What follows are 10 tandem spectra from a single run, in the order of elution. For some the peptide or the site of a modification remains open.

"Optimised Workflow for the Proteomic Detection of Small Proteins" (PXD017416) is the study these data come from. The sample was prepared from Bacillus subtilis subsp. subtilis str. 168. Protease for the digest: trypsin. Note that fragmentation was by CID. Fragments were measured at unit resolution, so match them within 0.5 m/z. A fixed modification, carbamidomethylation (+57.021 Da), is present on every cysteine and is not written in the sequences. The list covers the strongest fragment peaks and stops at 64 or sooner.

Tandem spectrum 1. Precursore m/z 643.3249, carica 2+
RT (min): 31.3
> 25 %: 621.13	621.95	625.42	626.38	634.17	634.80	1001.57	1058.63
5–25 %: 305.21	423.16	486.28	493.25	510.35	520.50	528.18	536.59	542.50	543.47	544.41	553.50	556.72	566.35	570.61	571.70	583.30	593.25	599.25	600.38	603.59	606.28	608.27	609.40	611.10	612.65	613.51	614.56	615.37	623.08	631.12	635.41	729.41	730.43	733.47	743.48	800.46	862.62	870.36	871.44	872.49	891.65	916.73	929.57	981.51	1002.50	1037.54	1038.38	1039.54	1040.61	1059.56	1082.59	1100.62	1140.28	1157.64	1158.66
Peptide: no reliable match

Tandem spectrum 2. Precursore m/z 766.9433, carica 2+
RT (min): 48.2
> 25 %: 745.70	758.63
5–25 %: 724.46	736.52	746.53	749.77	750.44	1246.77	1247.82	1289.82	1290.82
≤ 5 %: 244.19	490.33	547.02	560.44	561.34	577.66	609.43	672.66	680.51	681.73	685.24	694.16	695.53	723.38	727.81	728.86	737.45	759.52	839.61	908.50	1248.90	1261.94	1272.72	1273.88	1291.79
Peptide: [Carbamyl]-VVLERAKTYSVPK, probability 0.35
Peaks accounted for:
244.19,y2
839.61,b7
1289.82,b11
1273.88,y11-H2O
1290.82,b11 isotope

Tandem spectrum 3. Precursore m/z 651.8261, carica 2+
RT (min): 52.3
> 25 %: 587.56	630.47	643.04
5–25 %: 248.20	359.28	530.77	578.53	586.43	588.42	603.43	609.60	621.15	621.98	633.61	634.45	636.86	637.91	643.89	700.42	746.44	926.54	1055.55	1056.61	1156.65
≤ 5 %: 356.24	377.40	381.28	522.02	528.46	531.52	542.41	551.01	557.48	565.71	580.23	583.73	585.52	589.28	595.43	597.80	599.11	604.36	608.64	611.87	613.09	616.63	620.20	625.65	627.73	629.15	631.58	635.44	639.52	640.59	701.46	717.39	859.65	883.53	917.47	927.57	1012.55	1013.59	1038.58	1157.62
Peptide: [Carbamyl]-WRTVNPEETK, probability 0.85
PTMs: carbamylation on the N-terminus
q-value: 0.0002
Protein: tRNA threonylcarbamoyladenosine biosynthesis protein TsaE (tsaE, O05515)
Order not fixed by the main ion series: W1-R2, T3-V4, P6-E7
Peaks accounted for:
248.20,y2
603.43,y5
717.39,y6
917.47,y8
586.43,b4
700.42,b5
926.54,b7
1055.55,b8
1156.65,b9
1038.58,b8-NH3
643.04,parent-H2O²⁺
604.36,y5 isotope
701.46,b5 isotope
927.57,b7 isotope
1157.62,b9 isotope

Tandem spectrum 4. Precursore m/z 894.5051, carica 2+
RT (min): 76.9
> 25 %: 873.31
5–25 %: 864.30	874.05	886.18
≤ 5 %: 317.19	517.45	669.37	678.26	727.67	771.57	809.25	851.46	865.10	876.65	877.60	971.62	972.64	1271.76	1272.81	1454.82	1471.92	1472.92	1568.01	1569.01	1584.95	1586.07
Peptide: YLGPAREAIK[Carbamyl]ETVIGK, probability 0.30
Peaks accounted for:
517.45,y5
971.62,b9
1271.76,b11
1471.92,b13
1584.95,b14
1568.01,b14-NH3
972.64,b9 isotope
1272.81,b11 isotope
1472.92,b13 isotope
1569.01,b14-NH3 isotope
1586.07,b14 isotope

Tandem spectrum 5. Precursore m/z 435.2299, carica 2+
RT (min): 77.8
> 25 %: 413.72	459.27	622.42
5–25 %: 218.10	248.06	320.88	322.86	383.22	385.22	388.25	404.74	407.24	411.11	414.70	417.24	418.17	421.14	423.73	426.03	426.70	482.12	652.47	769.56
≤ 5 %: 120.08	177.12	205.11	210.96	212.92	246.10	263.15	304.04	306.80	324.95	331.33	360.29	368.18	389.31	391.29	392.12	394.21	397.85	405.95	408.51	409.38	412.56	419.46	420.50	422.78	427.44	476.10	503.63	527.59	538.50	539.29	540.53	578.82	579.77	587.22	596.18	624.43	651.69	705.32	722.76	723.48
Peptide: [Carbamyl]-GFYAGIAK, probability 0.85
PTMs: carbamylation on the N-terminus
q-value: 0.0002
Protein: Polyamine aminopropyltransferase (speE, P70998)
Order not fixed by the main ion series: none
Peaks accounted for:
218.10,y2
331.33,y3
388.25,y4
459.27,y5
622.42,y6
769.56,y7
385.22,y7²⁺
248.06,b2
411.11,b3
482.12,b4
539.29,b5
652.47,b6
723.48,b7
383.22,a3
426.03,parent-H2O²⁺
120.08,immonium F
389.31,y4 isotope

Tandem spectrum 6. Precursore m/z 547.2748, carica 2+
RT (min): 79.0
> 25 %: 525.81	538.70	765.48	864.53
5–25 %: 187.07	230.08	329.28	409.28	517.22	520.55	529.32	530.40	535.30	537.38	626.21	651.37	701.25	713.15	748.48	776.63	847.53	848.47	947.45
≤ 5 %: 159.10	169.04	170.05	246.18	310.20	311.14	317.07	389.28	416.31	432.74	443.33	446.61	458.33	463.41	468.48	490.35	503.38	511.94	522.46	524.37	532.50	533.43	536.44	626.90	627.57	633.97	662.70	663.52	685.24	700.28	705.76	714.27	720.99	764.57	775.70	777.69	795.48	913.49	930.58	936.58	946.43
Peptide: [Carbamyl]-WVNNQYVK, probability 0.90
PTMs: carbamylation on the N-terminus
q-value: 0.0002
Protein: Glutamate--tRNA ligase (gltX, P22250)
Order not fixed by the main ion series: none
Peaks accounted for:
246.18,y2
409.28,y3
537.38,y4
651.37,y5
765.48,y6
864.53,y7
432.74,y7²⁺
230.08,b1
329.28,b2
443.33,b3
947.45,b7
748.48,y6-NH3
847.53,y7-NH3
529.32,a4
538.70,parent-H2O²⁺
159.10,immonium W

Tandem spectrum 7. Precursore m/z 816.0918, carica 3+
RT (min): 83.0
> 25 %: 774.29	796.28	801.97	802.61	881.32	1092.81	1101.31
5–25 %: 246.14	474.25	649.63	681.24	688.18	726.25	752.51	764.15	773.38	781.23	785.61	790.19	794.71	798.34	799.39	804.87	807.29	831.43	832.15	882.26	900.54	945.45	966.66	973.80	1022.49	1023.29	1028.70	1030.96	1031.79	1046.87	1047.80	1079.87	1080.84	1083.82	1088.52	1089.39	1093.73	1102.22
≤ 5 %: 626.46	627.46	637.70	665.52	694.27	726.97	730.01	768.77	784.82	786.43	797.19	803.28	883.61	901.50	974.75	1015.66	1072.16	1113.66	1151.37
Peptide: [Carbamyl]-NLDDGKVDSVSVQPVRGVYEVK, probability 0.85
PTMs: carbamylation on the N-terminus
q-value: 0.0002
Protein: ATP-dependent zinc metalloprotease FtsH (ftsH, P37476)
Order not fixed by the main ion series: N1-L2, G5-K6, S9-V10, S11-V15, G17-E20, V21-K22
Peaks accounted for:
246.14,y2
694.27,y6
681.24,y12²⁺
774.29,y14²⁺
831.43,y15²⁺
881.32,y16²⁺
973.80,y18²⁺
649.63,y18³⁺
1030.96,y19²⁺
1088.52,y20²⁺
785.61,b7
900.54,b8
799.39,b15²⁺
1101.31,b20²⁺
786.43,b7 isotope

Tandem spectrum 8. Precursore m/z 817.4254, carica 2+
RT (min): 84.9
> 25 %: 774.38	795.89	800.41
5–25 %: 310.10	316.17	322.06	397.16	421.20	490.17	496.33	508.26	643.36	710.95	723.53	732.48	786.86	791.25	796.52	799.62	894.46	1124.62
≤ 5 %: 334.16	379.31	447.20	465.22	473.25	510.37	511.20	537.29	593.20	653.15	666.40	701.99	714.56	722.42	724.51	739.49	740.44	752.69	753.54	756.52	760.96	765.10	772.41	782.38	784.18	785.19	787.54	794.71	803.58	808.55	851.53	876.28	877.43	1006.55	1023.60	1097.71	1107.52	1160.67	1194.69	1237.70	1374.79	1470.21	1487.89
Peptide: LGPELTEK[Carbamyl]GENYLK, probability 0.90
PTMs: carbamylation on K8
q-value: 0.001
Protein: Uncharacterized protein YjcQ (yjcQ, O31639)
Order not fixed by the main ion series: P3-E4, E7-G9, N11-K14
Peaks accounted for:
537.29,y4
666.40,y5
1023.60,y8
1124.62,y9
1237.70,y10
732.48,y12²⁺
760.96,y13²⁺
397.16,b4
510.37,b5
1006.55,y8-NH3
1107.52,y9-NH3
722.42,b7-H2O
723.53,y6 or y12-H2O²⁺
808.55,parent-H2O²⁺
511.20,b5 isotope

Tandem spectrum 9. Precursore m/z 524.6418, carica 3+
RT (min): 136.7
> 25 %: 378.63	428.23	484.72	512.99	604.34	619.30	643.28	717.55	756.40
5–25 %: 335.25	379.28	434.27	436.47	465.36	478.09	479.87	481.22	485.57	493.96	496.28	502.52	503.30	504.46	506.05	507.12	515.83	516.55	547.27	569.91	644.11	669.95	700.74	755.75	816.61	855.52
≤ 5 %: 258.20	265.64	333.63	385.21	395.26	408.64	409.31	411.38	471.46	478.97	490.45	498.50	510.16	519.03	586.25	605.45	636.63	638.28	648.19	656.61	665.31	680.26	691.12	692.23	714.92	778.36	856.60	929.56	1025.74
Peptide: [Carbamyl]-RSDLQLVLGLVTSK, probability 0.85
PTMs: carbamylation on the N-terminus
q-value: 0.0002
Protein: Uncharacterized protein YxjG (yxjG, P42318)
Order not fixed by the main ion series: R1-Q5, S13-K14
Peaks accounted for:
335.25,y3
434.27,y4
547.27,y5
604.34,y6
717.55,y7
816.61,y8
929.56,y9
465.36,y9²⁺
643.28,b5
756.40,b6
378.63,b6²⁺
855.52,b7
428.23,b7²⁺
484.72,b8²⁺
512.99,b9²⁺
569.91,b10²⁺
619.30,b11²⁺
669.95,b12²⁺
504.46,b9-H2O²⁺
605.45,y6 isotope
644.11,b5 isotope
856.60,b7 isotope

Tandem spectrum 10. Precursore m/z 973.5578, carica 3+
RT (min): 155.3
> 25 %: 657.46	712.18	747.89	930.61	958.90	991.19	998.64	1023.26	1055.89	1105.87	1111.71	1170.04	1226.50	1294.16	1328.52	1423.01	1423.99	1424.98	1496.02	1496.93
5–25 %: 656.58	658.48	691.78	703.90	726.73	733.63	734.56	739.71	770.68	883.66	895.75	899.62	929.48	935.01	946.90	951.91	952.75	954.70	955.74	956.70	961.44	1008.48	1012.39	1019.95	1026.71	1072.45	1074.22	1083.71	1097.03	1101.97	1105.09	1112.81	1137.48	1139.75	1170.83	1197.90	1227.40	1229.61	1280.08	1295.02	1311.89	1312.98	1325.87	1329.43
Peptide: EGITLREGGILGDLAPTLLDLLGVEKPK at M+1, probability 0.90
PTMs: none
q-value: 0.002
Protein: 2,3-bisphosphoglycerate-independent phosphoglycerate mutase (gpmI, P39773)
Order not fixed by the main ion series: E1-I10, G12-D13, L14-A15, T17-L18, G23-K28
Peaks accounted for:
657.46,y6
770.68,y7
883.66,y8
998.64,y9
1111.71,y10
1325.87,y12
1423.01,y13
712.18,y13²⁺
946.90,y18²⁺
1026.71,b10
1139.75,b11
1311.89,b13
656.58,b13²⁺
1496.02,b15
658.48,y6 isotope
1112.81,y10 isotope
1423.99,y13 isotope
1496.93,b15 isotope